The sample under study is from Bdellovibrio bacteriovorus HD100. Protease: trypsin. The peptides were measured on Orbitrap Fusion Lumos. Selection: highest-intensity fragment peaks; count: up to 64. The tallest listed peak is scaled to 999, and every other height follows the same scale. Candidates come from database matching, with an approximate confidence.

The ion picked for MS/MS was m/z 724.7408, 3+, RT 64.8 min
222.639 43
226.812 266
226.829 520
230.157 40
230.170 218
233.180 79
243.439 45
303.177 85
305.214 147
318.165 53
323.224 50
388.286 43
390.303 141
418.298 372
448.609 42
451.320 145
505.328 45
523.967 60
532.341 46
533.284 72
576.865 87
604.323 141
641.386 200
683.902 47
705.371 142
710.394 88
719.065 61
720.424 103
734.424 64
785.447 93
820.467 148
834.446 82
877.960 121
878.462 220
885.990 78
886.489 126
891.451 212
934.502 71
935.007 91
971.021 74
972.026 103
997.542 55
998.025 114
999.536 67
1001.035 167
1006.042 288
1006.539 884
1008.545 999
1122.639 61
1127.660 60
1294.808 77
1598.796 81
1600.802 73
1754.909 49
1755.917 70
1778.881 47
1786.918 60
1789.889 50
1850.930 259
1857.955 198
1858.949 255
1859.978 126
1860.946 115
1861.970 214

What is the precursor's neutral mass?
The neutral mass is 2171.201 Da, from (m/z − 1.00728) × 3.

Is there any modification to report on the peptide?
Yes, this peptide has a TMTpro tag on the N-terminus and a TMTpro tag on K5.

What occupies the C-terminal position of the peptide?
Arginine (R)

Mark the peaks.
{"303.177": "y2", "305.214": "cleaved tag", "390.303": "a1", "418.298": "b1", "505.328": "b2", "533.284": "y4", "576.865": "b5(2+)", "604.323": "y5", "641.386": "b6(2+)", "705.371": "y6", "719.065": "p-NH3(3+)", "720.424": "b4", "734.424": "b7(2+)", "820.467": "b9(2+)", "834.446": "y11(2+)", "877.960": "y12(2+)", "878.462": "y12(2+) M+1", "885.990": "b10(2+)", "886.489": "b10(2+) M+1", "891.451": "y7", "1754.909": "y12", "1755.917": "y12 M+1"}

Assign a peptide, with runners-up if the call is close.
(+304.21)-ISTNK(+304.21)EWTAMVQR
Probability correct: 0.99

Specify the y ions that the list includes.
y2, y4, y5, y6, y7, y11 and y12.

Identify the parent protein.
Peptidase M48 domain-containing protein (Bd2068, Q6MLE4), residues 59 to 71.

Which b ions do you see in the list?
b1, b2, b4, b5, b6, b7, b9 and b10.

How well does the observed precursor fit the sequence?
Against the calculated m/z of 724.7412, the error is -0.6 ppm.